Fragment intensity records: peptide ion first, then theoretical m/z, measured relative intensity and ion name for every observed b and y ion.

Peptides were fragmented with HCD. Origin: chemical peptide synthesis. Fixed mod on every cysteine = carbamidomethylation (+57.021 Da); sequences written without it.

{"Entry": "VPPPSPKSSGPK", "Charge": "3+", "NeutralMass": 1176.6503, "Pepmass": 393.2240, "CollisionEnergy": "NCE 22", "peaks": {"491.272": [100, "y10²⁺"],"539.798": [36, "y11²⁺"],"197.128": [8, "b2"],"442.745": [4, "y9²⁺"],"884.484": [2, "y9"],"394.219": [1, "y8²⁺"],"475.251": [1, "y5"],"700.399": [1, "y7"],"787.431": [1, "y8"],"350.703": [1, "y7²⁺"],"981.536": [1, "y10"],"388.219": [1, "y4"],"244.166": [1, "y2"],"147.113": [1, "y1"],"301.187": [1, "y3"]}}

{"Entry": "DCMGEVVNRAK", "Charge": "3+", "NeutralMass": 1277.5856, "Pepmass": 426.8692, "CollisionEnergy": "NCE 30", "peaks": {"587.362": [100, "y5"],"436.751": [91, "y8²⁺"],"488.294": [71, "y4"],"502.271": [53, "y9²⁺"],"686.431": [44, "y6"],"872.495": [44, "y8"],"276.065": [41, "b2"],"343.719": [22, "y6²⁺"],"147.113": [17, "y1"],"815.473": [10, "y7"],"294.185": [9, "y5²⁺"],"374.251": [4, "y3"],"464.127": [3, "b4"]}}

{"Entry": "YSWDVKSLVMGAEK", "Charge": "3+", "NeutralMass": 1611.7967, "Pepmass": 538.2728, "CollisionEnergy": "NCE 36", "peaks": {"834.439": [100, "y8"],"535.254": [85, "y5"],"404.214": [67, "y4"],"634.323": [46, "y6"],"147.113": [44, "y1"],"962.534": [42, "y9"],"276.155": [27, "y2"],"251.103": [25, "b2"],"747.407": [24, "y7"],"725.374": [20, "y13²⁺"],"347.193": [16, "y3"],"1176.629": [15, "y11"],"481.771": [15, "y9²⁺"],"1061.602": [13, "y10"],"588.818": [12, "y11²⁺"],"552.209": [10, "b4"],"681.858": [9, "y12²⁺"],"531.305": [9, "y10²⁺"],"651.277": [2, "b5"]}}

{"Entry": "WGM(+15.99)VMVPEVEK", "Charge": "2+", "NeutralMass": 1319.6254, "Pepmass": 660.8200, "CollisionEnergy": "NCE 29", "peaks": {"601.319": [100, "y5"],"831.428": [56, "y7"],"930.496": [40, "y8"],"391.143": [33, "b3"],"700.388": [32, "y6"],"1134.553": [23, "y10"],"147.113": [14, "y1"],"244.108": [13, "b2"],"276.155": [10, "y2"],"375.224": [10, "y3"],"1077.532": [10, "y9"],"490.212": [8, "b4"],"539.270": [7, "y9²⁺"],"720.321": [7, "b6"],"621.252": [6, "b5"],"1045.484": [1, "b9"]}}

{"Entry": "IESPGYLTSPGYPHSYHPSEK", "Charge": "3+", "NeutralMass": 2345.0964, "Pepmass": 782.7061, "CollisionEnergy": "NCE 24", "peaks": {"1008.976": [100, "y18²⁺"],"1052.492": [79, "y19²⁺"],"793.865": [53, "y14²⁺"],"793.878": [53, "b15²⁺"],"850.407": [52, "y15²⁺"],"243.134": [48, "b2"],"699.826": [40, "y12²⁺"],"960.450": [31, "y17²⁺"],"743.341": [27, "y13²⁺"],"330.166": [27, "b3"],"1081.506": [19, "y9"],"931.939": [18, "y16²⁺"],"460.240": [18, "y4"],"541.257": [15, "y9²⁺"],"1117.013": [12, "y20²⁺"],"1398.644": [12, "y12"],"647.304": [8, "b6"],"760.362": [7, "y6"],"760.388": [7, "b7"],"847.394": [6, "y7"],"1485.676": [3, "y13"],"622.788": [3, "y10²⁺"],"597.299": [2, "y5"],"984.453": [2, "y8"],"861.435": [2, "b8"],"1586.723": [2, "y14"],"1586.749": [2, "b15"],"492.730": [1, "y8²⁺"],"1301.591": [1, "y11"],"651.299": [1, "y11²⁺"],"147.113": [1, "y1"]}}

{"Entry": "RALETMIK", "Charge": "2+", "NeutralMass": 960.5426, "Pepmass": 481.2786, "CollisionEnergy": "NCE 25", "peaks": {"702.360": [100, "b6"],"815.444": [87, "b7"],"147.113": [60, "y1"],"571.320": [25, "b5"],"260.197": [24, "y2"],"470.272": [16, "b4"],"492.285": [14, "y4"]}}

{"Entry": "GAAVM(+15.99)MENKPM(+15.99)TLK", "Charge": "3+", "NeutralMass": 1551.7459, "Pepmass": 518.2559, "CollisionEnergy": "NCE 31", "peaks": {"627.798": [100, "y10²⁺"],"712.851": [61, "y12²⁺"],"129.066": [52, "b2"],"147.113": [50, "y1"],"677.332": [48, "y11²⁺"],"554.280": [42, "y9²⁺"],"200.103": [42, "b3"],"605.333": [37, "y5"],"847.471": [14, "y7"],"976.513": [12, "y8"],"260.197": [10, "y2"],"1107.554": [10, "y9"],"703.827": [9, "b13²⁺"],"488.760": [9, "y8²⁺"],"748.370": [6, "y13²⁺"],"733.428": [4, "y6"],"361.245": [3, "y3"]}}

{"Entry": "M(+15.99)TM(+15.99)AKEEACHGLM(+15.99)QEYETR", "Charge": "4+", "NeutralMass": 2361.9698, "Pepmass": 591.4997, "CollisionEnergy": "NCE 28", "peaks": {"568.273": [100, "y4"],"769.809": [38, "b13²⁺"],"697.315": [31, "y5"],"405.209": [31, "y3"],"276.167": [24, "y2"],"705.636": [23, "y17³⁺"],"833.838": [18, "b14²⁺"],"513.542": [17, "b13³⁺"],"696.291": [15, "b12²⁺"],"825.374": [14, "y6"],"739.319": [14, "y18³⁺"],"820.346": [8, "y13²⁺"],"755.824": [8, "y12²⁺"],"724.300": [8, "b6"],"898.360": [7, "b15²⁺"],"599.242": [7, "b15³⁺"],"571.761": [7, "y9²⁺"],"284.640": [7, "y4²⁺"],"413.190": [7, "y6²⁺"],"175.119": [6, "y1"]}}

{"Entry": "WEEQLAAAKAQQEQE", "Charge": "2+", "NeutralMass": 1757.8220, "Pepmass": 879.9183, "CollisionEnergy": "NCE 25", "peaks": {"1073.522": [100, "y10"],"1002.485": [75, "y9"],"931.448": [58, "y8"],"316.129": [54, "b2"],"860.411": [44, "y7"],"276.119": [42, "y2"],"686.314": [36, "b5"],"1186.606": [36, "y11"],"445.172": [35, "b3"],"573.230": [35, "b4"],"757.352": [28, "b6"],"828.389": [22, "b7"],"806.392": [22, "b14²⁺"],"1226.616": [22, "b11"],"899.426": [21, "b8"],"1483.718": [18, "b13"],"533.220": [18, "y4"],"1354.675": [16, "b12"],"742.362": [16, "b13²⁺"],"405.162": [15, "y3"],"1443.707": [14, "y13"],"1098.558": [13, "b10"],"732.316": [12, "y6"],"1314.665": [11, "y12"],"148.060": [9, "y1"],"661.279": [9, "y5"],"722.357": [6, "y13²⁺"],"1027.521": [5, "b9"],"677.841": [5, "b12²⁺"],"1572.750": [2, "y14"],"786.879": [1, "y14²⁺"]}}

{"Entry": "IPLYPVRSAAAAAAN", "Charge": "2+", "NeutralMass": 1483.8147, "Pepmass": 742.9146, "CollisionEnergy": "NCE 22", "peaks": {"676.888": [100, "b14²⁺"],"641.369": [71, "b13²⁺"],"686.373": [47, "y14²⁺"],"998.538": [36, "y11"],"487.292": [35, "b4"],"204.098": [22, "y2"],"605.851": [19, "b12²⁺"],"133.061": [18, "y1"],"1281.731": [17, "b13"],"211.144": [15, "b2"],"1210.694": [13, "b12"],"1161.601": [11, "y12"],"1139.657": [11, "b11"],"275.135": [10, "y3"],"324.228": [9, "b3"],"1274.685": [9, "y13"],"1352.769": [7, "b14"],"346.172": [7, "y4"],"1068.620": [6, "b10"],"417.209": [4, "y5"],"570.332": [4, "b11²⁺"],"499.773": [3, "y11²⁺"]}}